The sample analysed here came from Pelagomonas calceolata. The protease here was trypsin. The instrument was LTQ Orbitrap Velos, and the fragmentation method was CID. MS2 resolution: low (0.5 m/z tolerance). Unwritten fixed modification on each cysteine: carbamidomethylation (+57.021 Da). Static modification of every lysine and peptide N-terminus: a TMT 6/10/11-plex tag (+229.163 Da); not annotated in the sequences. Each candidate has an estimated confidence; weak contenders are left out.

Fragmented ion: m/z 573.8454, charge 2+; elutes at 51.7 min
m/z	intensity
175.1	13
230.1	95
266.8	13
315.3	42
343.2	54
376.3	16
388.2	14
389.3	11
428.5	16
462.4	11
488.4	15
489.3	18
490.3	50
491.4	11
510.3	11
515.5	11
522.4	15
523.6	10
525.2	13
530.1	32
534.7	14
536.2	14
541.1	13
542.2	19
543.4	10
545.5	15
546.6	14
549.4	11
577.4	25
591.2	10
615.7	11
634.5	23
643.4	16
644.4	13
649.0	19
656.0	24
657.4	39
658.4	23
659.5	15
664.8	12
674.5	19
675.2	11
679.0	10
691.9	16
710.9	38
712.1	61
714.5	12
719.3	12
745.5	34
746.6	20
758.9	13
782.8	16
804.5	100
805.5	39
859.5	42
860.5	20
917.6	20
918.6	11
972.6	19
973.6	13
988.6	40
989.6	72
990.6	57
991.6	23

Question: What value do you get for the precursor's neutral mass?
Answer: Neutral mass = 2 × (m/z − 1.00728) = 1145.676 Da.

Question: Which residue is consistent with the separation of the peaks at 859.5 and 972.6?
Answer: Subtraction gives 113.1, which matches the residue mass of leucine or isoleucine (L/I) (113.1).

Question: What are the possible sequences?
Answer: IFSPANLR
Probability correct: 0.99

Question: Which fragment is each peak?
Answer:
| m/z | ion |
|---|---|
| 175.1 | y1 |
| 657.4 | y6 |
| 804.5 | y7 |
| 343.2 | b1 |
| 490.3 | b2 |
| 577.4 | b3 |
| 674.5 | b4 |
| 745.5 | b5 |
| 859.5 | b6 |
| 972.6 | b7 |
| 315.3 | a1 |
| 462.4 | a2 |
| 549.4 | a3 |
| 491.4 | b2 iso1 |
| 746.6 | b5 iso1 |
| 805.5 | y7 iso1 |
| 860.5 | b6 iso1 |
| 973.6 | b7 iso1 |

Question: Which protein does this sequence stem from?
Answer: fructose-bisphosphatase (PECAL_4P25680, A0A8J2SVM1), residues 251 to 258.

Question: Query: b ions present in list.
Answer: b1, b2, b3, b4, b5, b6 and b7.

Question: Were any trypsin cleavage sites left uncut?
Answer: Missed cleavages: none.